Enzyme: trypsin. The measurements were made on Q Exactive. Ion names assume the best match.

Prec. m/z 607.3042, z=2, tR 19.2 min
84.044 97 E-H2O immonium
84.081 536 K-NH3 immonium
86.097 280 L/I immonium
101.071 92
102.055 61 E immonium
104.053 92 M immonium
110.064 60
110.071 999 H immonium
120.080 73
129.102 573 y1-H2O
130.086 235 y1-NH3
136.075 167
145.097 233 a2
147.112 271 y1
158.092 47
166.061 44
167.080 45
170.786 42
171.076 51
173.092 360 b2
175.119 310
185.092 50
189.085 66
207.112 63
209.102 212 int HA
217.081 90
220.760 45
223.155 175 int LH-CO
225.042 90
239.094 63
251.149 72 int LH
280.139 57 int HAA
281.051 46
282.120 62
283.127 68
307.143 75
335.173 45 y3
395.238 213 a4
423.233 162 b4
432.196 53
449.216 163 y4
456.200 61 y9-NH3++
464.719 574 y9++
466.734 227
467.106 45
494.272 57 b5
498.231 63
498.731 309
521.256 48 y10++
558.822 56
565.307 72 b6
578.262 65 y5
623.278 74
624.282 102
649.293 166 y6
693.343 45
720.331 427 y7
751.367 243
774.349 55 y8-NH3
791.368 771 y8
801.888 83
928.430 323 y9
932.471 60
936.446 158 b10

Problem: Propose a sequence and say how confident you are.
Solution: TALHAAAENGMK
P(correct): 99%